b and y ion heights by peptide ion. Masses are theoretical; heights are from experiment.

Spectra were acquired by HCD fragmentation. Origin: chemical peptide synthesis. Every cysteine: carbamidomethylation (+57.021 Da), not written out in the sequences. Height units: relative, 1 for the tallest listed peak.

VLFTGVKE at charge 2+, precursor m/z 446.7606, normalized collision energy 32
148.060 ... 0.050 <y1>
213.160 ... 0.520 <b2>
276.155 ... 0.920 <y2>
340.684 ... 0.020 <y6 2+>
360.228 ... 0.020 <b3>
375.224 ... 0.100 <y3>
432.245 ... 0.320 <y4>
518.297 ... 0.030 <b5>
533.293 ... 0.530 <y5>
680.361 ... 1.000 <y6>
793.445 ... 0.290 <y7>

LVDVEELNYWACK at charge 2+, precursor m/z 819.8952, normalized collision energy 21
147.113 ... 0.180 <y1>
213.160 ... 0.780 <b2>
307.143 ... 0.480 <y2>
328.187 ... 0.980 <b3>
378.181 ... 0.740 <y3>
427.255 ... 0.470 <b4>
556.298 ... 0.330 <b5>
564.260 ... 0.660 <y4>
606.771 ... 0.050 <y9 2+>
656.306 ... 0.050 <y10 2+>
685.340 ... 0.320 <b6>
713.819 ... 0.110 <y11 2+>
727.323 ... 0.400 <y5>
763.353 ... 0.090 <y12 2+>
798.424 ... 0.270 <b7>
841.366 ... 0.830 <y6>
912.467 ... 0.130 <b8>
954.450 ... 0.500 <y7>
1075.531 ... 0.210 <b9>
1083.493 ... 0.650 <y8>
1212.535 ... 1.000 <y9>
1261.610 ... 0.120 <b10>
1311.604 ... 0.240 <y10>
1332.647 ... 0.080 <b11>
1426.631 ... 0.950 <y11>
1492.678 ... 0.040 <b12>
1525.699 ... 0.030 <y12>

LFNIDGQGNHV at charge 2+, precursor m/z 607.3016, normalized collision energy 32
118.086 ... 0.040 <y1>
255.145 ... 0.290 <y2>
261.160 ... 0.580 <b2>
306.148 ... 0.040 <y6 2+>
369.188 ... 0.080 <y3>
375.203 ... 0.650 <b3>
426.210 ... 0.200 <y4>
488.287 ... 0.030 <b4>
550.760 ... 0.020 <y10 2+>
554.268 ... 0.030 <y5>
611.290 ... 0.560 <y6>
726.317 ... 1.000 <y7>
839.401 ... 0.390 <y8>
953.444 ... 0.710 <y9>
1100.512 ... 0.110 <y10>

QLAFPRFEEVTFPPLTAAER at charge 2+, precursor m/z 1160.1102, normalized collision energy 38
175.119 ... 0.840 <y1>
242.150 ... 0.560 <b2>
304.162 ... 0.050 <y2>
313.187 ... 0.600 <b3>
375.199 ... 0.060 <y3>
446.236 ... 0.130 <y4>
460.255 ... 0.050 <b4>
547.283 ... 0.070 <y5>
713.409 ... 0.080 <b6>
757.420 ... 0.200 <y7>
854.473 ... 1.000 <y8>
930.486 ... 0.250 <y16 2+>
989.520 ... 0.150 <b8>
1001.541 ... 0.260 <y9>
1039.539 ... 0.040 <y18 2+>
1102.589 ... 0.390 <y10>
1118.563 ... 0.230 <b9>
1201.658 ... 0.370 <y11>
1217.631 ... 0.070 <b10>
1318.679 ... 0.140 <b11>
1459.743 ... 0.130 <y13>
1465.747 ... 0.360 <b12>
1606.811 ... 0.150 <y14>